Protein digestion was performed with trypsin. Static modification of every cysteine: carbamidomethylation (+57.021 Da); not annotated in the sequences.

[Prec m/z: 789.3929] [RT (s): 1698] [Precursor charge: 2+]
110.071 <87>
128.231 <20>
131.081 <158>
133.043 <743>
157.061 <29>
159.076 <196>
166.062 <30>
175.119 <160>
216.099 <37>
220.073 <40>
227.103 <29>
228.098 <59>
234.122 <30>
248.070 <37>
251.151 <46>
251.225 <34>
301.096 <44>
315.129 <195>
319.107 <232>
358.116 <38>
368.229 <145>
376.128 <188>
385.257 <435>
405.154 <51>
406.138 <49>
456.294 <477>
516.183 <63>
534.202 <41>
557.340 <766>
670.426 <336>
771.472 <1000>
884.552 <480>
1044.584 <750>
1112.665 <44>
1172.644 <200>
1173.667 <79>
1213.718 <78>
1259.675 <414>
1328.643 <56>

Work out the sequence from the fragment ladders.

A neutral mass of 1576.771 Da follows from the precursor at m/z 789.3929 with charge 2+.

y ladder from the C-terminus, baseline water + proton = 19.018:
y1 175.119: +156.101 = R
y3 385.257: +210.138 = a gap that may be L/I + P (this step gives no order)
y4 456.294: +71.037 = A
y5 557.340: +101.046 = T
y6 670.426: +113.086 = L/I
y7 771.472: +101.046 = T
y8 884.552: +113.080 = L/I
y9 1044.584: +160.032 = C(+57.02)
y10 1172.644: +128.060 = Q
y11 1259.675: +87.031 = S
How far from the last y ion to MH+? 318.10 = an unresolved gap

b ions: N-terminus first, starting mass one proton (1.007):
b2 159.076: +158.069 = a gap that may be A + S, or G + T (this step gives no order)
b3 319.107: +160.031 = C(+57.02)
b4 406.138: +87.031 = S
b5 534.202: +128.064 = Q

Putting the steps together: [158.069]CSQCLTLTA[210.138]R. This is not a full sequence. L = Leu or Ile.

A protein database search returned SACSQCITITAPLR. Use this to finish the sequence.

Gap 158.069 -> SA (158.069)
Gap 210.138 -> PL (210.137)
Calculated mass 1576.770 Da; observed 1576.771 Da.

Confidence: 0.99
Fragment assignments:
* 175.119 = y1
* 385.257 = y3
* 456.294 = y4
* 557.340 = y5
* 670.426 = y6
* 771.472 = y7
* 884.552 = y8
* 1044.584 = y9
* 1172.644 = y10
* 1259.675 = y11
* 159.076 = b2
* 319.107 = b3
* 406.138 = b4
* 534.202 = b5
* 368.229 = y3-NH3
* 301.096 = b3-H2O
* 516.183 = b5-H2O
* 131.081 = a2
* 216.099 = internal SQ
* 220.073 = internal CS-CO
* 248.070 = internal CS
* 358.116 = internal CSQ-H2O
* 376.128 = internal CSQ
* 133.043 = C(cam) immonium